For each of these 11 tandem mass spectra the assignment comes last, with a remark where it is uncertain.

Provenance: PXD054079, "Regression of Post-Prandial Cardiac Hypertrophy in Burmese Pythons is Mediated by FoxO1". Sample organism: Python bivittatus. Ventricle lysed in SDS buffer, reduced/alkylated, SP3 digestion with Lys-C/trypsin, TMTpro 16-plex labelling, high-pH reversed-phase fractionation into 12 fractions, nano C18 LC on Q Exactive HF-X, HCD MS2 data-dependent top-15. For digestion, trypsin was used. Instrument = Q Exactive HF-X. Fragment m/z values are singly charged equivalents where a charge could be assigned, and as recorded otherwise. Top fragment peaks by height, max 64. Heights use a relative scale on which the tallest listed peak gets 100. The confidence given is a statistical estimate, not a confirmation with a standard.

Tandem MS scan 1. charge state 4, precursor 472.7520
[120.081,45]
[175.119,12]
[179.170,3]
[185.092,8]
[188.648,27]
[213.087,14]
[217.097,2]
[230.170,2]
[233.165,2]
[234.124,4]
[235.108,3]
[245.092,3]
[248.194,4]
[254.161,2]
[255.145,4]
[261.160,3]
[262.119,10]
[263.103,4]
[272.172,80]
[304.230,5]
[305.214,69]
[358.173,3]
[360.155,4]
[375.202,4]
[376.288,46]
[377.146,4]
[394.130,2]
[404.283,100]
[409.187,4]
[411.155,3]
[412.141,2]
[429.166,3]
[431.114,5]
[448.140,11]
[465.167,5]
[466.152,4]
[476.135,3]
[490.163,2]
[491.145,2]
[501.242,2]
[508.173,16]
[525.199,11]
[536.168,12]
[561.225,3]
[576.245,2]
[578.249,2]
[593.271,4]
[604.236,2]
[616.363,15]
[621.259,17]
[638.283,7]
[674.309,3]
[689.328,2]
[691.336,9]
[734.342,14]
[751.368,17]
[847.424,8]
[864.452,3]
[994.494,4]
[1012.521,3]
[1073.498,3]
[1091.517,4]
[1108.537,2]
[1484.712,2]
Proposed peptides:
1) [TMTpro]-VPDFNFLLLNDPR, carrying an aluminium ion in place of three protons (+23.958 Da) at an undetermined site (fairly confident, 90%)
Annotation:
ion	m/z
immonium F	120.081
y1	175.119
int(PD-CO)	185.092
int(PD)	213.087
int(FL-CO)	233.165
int(FN-CO)	234.124
y2-H2O	254.161
y2-NH3	255.145
int(FL)	261.160
int(FN)	262.119
y4++	263.103
y2	272.172
cleaved tag	305.214
int(PDF)	360.155
int(NFL)	375.202
a1	376.288
int(DFN)	377.146
y3-NH3	394.130
b1	404.283
int(FNF)	409.187
y3	411.155
y4-NH3	508.173
y4	525.199
b3	616.363
y5-NH3	621.259
y5	638.283
y6-NH3	734.342
y6	751.368
y7-NH3	847.424
y7	864.452
y8-NH3	994.494
y9-NH3	1108.537
y12	1484.712

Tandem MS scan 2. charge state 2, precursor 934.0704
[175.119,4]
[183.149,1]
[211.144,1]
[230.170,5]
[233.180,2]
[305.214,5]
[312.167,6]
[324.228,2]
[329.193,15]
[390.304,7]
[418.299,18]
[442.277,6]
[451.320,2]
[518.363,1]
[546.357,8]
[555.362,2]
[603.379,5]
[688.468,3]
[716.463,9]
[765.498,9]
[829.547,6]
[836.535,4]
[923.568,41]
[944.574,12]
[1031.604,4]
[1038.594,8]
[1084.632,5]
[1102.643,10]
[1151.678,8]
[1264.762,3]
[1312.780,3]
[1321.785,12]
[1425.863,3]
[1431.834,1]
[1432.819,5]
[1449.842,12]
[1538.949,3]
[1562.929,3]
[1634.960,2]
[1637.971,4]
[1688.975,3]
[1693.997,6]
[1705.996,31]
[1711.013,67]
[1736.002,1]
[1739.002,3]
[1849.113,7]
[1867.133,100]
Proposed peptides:
1) [TMTpro]-LQGLLN[Deamidated]SAPLLLPGR (leaning, 65%)
2) [TMTpro]-LQGILN[Deamidated]SAPLLLPGR (doubtful, 35%)
I/L variants: identical fragment masses.
Annotation, taking the likeliest candidate:
ion	m/z
y1	175.119
int(PL-CO)	183.149
int(PL)	211.144
cleaved tag	305.214
y3-NH3	312.167
int(PLL)	324.228
y3	329.193
a1	390.304
b1	418.299
y4	442.277
a2	518.363
b2	546.357
y5	555.362
b3	603.379
a4	688.468
b4	716.463
y7	765.498
b5	829.547
y8	836.535
y9	923.568
b6	944.574
b7	1031.604
y10	1038.594
b8-H2O	1084.632
b8	1102.643
y11	1151.678
y12	1264.762
b10	1312.780
y13	1321.785
b11	1425.863
y14-H2O	1431.834
y14-NH3	1432.819
y14	1449.842
b12	1538.949
parent	1867.133

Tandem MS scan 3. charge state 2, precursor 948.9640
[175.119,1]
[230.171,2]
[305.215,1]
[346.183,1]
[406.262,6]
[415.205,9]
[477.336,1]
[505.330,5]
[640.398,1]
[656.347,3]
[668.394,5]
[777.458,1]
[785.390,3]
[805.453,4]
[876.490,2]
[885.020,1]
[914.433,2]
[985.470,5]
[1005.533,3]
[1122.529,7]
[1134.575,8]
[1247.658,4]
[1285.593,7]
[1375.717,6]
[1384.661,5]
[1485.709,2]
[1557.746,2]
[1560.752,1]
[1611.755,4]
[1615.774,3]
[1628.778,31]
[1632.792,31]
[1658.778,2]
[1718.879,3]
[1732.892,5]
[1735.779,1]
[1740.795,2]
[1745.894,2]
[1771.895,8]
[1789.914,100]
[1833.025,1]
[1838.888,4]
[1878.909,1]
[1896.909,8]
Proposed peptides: unidentified

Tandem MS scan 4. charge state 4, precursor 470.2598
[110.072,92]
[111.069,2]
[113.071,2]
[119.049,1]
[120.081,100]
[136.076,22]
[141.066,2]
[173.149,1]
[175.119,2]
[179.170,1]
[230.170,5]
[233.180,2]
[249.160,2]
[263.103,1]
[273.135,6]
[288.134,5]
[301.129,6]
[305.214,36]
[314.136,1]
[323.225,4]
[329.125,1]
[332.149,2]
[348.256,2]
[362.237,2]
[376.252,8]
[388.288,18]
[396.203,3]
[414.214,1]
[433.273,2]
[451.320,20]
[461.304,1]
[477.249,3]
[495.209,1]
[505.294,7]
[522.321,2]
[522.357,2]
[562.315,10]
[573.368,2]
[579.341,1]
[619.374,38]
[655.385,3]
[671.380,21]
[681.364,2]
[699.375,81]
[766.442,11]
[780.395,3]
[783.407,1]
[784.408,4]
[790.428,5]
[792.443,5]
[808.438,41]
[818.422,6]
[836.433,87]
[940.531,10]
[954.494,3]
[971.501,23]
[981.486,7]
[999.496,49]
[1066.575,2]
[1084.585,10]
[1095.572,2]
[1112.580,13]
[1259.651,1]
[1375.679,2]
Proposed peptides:
1) [TMTpro]-AEGHHYLFD[Dehydrated]AK[TMTpro] (fairly confident, 90%)
Annotation:
ion	m/z
immonium H	110.072
immonium F	120.081
immonium Y	136.076
int(HY-CO)	273.135
int(HY)	301.129
cleaved tag	305.214
int(GHH)	332.149
a1	348.256
b1	376.252
int(HYL)	414.214
y1	451.320
int(GHHY)	495.209
b2	505.294
y2	522.357
b3	562.315
y3	619.374
a4	671.380
b4-H2O	681.364
b4	699.375
y4	766.442
a5	808.438
b5-H2O	818.422
b5	836.433
a6	971.501
b6-H2O	981.486
b6	999.496
a7	1084.585
b7	1112.580
b8	1259.651

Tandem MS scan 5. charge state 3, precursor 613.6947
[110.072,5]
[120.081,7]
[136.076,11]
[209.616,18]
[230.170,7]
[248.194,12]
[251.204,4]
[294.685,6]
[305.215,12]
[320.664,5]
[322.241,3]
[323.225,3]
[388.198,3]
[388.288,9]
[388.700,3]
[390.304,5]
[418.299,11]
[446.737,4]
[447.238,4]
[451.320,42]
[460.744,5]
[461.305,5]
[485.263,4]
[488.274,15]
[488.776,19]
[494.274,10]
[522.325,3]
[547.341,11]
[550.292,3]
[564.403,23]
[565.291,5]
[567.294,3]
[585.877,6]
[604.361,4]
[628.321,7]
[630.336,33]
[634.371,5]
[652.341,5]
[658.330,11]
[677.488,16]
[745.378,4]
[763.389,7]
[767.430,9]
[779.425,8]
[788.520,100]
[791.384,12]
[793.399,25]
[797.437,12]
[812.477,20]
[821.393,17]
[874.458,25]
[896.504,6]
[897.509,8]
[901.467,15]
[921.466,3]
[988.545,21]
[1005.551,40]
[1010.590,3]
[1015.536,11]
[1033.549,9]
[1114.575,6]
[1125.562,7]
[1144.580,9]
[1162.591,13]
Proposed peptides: no reliable match

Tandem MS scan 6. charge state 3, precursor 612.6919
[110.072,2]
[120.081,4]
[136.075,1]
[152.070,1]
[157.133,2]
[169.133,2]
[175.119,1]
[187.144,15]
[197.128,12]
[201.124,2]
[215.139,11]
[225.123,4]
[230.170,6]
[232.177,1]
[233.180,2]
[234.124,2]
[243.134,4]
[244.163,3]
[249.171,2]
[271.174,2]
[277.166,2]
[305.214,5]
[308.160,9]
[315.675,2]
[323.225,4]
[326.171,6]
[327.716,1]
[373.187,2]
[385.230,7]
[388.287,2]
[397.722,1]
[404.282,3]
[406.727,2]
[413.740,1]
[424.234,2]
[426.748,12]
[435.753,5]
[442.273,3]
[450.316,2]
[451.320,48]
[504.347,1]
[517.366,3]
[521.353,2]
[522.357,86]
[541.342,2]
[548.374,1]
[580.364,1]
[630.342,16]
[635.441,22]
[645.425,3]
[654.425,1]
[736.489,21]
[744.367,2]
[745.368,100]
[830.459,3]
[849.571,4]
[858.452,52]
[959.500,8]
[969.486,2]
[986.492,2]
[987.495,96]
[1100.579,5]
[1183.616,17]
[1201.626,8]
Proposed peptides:
1) [TMTpro]-D[Dehydrated]IDDLEITLAK[TMTpro] (doubtful, 30%)
2) [TMTpro]-D[Dehydrated]IDDLELTLAK[TMTpro] (doubtful, 30%)
3) [TMTpro]-DID[Dehydrated]DLEITLAK[TMTpro] (doubtful, 30%)
Annotation, taking the likeliest candidate:
ion	m/z
int(IT-CO)	187.144
int(IT-H2O)	197.128
int(IT)	215.139
int(LE-H2O)	225.123
int(LE)	243.134
cleaved tag	305.214
y1	451.320
y2-H2O	504.347
y2	522.357
b3	630.342
y3	635.441
y4	736.489
b4	745.368
a5	830.459
y5	849.571
b5	858.452
a6	959.500
b6-H2O	969.486
b6	987.495
b7	1100.579
b8-H2O	1183.616
b8	1201.626

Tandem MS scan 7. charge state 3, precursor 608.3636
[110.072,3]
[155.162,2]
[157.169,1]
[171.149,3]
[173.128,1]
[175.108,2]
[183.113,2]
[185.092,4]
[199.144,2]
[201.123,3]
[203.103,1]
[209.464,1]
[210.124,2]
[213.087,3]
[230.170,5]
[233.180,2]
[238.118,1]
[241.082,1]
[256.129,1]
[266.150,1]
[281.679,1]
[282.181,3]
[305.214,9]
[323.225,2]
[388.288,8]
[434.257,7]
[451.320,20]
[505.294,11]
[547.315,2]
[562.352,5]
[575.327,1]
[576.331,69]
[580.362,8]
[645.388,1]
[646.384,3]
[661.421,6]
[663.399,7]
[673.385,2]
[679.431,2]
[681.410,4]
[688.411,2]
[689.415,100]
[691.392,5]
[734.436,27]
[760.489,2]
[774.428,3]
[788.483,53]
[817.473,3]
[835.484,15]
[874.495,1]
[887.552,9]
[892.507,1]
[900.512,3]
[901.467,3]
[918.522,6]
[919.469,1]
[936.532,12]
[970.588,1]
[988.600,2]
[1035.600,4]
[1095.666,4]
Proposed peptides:
1) [TMTpro]-EAAIVVTTAT[Dehydrated]EK[TMTpro] (leaning, 80%)
2) [TMTpro]-EAAIVVTTATE[Dehydrated]K[TMTpro] (doubtful, 5%)
The site of the modification is ambiguous.
Annotation, taking the likeliest candidate:
ion	m/z
int(VV-CO)	171.149
int(VT-CO)	173.128
int(TT-CO)	175.108
int(VT-H2O)	183.113
int(T[Dehydrated]E-CO)	185.092
int(VV)	199.144
int(VT)	201.123
int(TT)	203.103
int(T[Dehydrated]E)	213.087
int(TAT[Dehydrated]-H2O)	238.118
int(TAT[Dehydrated])	256.129
y2-H2O++	281.679
cleaved tag	305.214
b1	434.257
y1	451.320
b2	505.294
y2-H2O	562.352
b3	576.331
y2	580.362
y3-H2O	645.388
a4	661.421
y3	663.399
b4	689.415
y4	734.436
a5	760.489
b5	788.483
y5-H2O	817.473
y5	835.484
b6	887.552
y6-H2O	918.522
y6	936.532
b7-H2O	970.588
b7	988.600
y7	1035.600

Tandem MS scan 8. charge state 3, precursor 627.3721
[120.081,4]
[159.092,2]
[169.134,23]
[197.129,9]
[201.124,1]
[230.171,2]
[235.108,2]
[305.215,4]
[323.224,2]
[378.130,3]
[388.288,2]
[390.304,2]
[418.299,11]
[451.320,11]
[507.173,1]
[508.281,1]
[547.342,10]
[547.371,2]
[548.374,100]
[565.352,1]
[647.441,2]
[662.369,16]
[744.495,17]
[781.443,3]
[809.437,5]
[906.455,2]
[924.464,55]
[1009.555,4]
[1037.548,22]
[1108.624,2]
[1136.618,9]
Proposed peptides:
1) [TMTpro]-IEN[Deamidated]FDLVPVPK[TMTpro] (confident, 99%)
Annotation:
ion	m/z
immonium F	120.081
int(VP-CO)	169.134
int(VP)	197.129
cleaved tag	305.215
int(N[Deamidated]FD)	378.130
a1	390.304
b1	418.299
y1	451.320
int(EN[Deamidated]FD)	507.173
b2	547.342
y2	548.374
y3	647.441
b3	662.369
y4	744.495
a4	781.443
b4	809.437
b5-H2O	906.455
b5	924.464
a6	1009.555
b6	1037.548
a7	1108.624
b7	1136.618

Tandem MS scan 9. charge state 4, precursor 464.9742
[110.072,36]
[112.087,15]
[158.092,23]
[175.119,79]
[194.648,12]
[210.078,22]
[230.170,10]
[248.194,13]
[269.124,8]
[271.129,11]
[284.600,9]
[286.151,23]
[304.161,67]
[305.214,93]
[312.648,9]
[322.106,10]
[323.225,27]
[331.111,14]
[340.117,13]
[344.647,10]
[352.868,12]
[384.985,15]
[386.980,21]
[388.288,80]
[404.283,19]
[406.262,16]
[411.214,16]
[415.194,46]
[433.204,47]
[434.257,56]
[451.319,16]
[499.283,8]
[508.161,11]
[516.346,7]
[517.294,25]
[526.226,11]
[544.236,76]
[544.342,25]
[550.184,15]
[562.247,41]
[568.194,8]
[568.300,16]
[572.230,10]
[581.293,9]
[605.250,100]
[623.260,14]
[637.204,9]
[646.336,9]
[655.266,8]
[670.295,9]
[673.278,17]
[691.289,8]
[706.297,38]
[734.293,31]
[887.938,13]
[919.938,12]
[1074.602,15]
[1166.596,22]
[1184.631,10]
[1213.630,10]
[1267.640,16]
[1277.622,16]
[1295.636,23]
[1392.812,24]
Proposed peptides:
1) [TMTpro]-EM[Oxidation]EK[TMTpro]EEEER and an aluminium ion in place of three protons (+23.958 Da), position not fixed by the fragments (fairly confident, 90%)
Annotation:
ion	m/z
immonium R-NH3	112.087
y1-NH3	158.092
y1	175.119
y2-H2O	286.151
y2	304.161
cleaved tag	305.214
a1	406.262
y3-H2O	415.194
y3	433.204
b1	434.257
b2-CH4SO	517.294
y4-H2O	544.236
y4	562.247
b2	581.293
b3-CH4SO	670.295
y5-H2O	673.278
y5	691.289
a3	706.297
b3	734.293
b4	1166.596
a5	1267.640
b5-H2O	1277.622
b5	1295.636

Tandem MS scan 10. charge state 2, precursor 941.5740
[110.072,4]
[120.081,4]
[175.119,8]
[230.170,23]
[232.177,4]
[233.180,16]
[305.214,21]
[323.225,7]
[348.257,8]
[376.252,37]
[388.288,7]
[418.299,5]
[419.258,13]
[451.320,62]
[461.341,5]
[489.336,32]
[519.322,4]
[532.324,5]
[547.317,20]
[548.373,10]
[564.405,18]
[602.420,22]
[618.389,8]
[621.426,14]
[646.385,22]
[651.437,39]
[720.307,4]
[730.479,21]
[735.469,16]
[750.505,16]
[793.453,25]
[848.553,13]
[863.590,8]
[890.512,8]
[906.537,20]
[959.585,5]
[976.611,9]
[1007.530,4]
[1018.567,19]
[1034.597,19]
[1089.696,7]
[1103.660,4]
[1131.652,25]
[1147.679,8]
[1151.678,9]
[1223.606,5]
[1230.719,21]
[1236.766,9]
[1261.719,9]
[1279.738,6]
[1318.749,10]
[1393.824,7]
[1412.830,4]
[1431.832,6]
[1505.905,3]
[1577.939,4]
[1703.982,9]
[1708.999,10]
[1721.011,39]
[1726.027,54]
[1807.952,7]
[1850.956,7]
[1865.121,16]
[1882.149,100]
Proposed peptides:
1) [TMTpro]-AILQC[Carbamidomethyl]QLVSLK[TMTpro] isolated at M+1 (fairly confident, 90%)
Annotation:
ion	m/z
cleaved tag	305.214
a1	348.257
b1	376.252
y1	451.320
a2	461.341
b2	489.336
y2	564.405
b3	602.420
y3	651.437
b4	730.479
y4	750.505
y5	863.590
b5	890.512
b6	1018.567
a7	1103.660
b7	1131.652
y7	1151.678
b8	1230.719
y8-H2O	1261.719
y8	1279.738
b10-H2O	1412.830
y10	1505.905

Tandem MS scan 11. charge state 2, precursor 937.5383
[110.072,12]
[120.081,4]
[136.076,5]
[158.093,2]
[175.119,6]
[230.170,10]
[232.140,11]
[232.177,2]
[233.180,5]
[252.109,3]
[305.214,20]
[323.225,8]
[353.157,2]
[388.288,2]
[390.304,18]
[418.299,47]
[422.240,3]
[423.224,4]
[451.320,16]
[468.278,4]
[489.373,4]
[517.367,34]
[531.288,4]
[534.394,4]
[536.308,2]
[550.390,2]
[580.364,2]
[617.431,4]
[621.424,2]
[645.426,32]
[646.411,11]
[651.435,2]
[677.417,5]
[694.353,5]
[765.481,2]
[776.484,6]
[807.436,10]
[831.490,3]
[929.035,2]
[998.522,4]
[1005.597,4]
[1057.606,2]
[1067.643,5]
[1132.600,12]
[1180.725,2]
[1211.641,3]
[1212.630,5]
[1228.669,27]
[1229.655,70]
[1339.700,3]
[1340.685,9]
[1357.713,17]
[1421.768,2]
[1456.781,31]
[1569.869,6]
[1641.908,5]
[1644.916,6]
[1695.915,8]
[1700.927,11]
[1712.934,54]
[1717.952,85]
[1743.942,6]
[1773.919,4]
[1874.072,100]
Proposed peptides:
1) [TMTpro]-LVQPPVQ[Deamidated]IYGLEGR (fairly confident, 95%)
Annotation:
ion	m/z
immonium Y	136.076
y1-NH3	158.093
y1	175.119
y2	232.140
cleaved tag	305.214
a1	390.304
b1	418.299
int(VQPP)	422.240
int(PPVQ[Deamidated])	423.224
a2	489.373
b2	517.367
y5	531.288
int(PPVQ[Deamidated]I)	536.308
a3	617.431
b3	645.426
y6	694.353
y7	807.436
parent-NH3++	929.035
b7	1067.643
y10	1132.600
b8	1180.725
y11-H2O	1211.641
y11-NH3	1212.630
y11	1229.655
y12-H2O	1339.700
y12-NH3	1340.685
y12	1357.713
y13	1456.781
parent	1874.072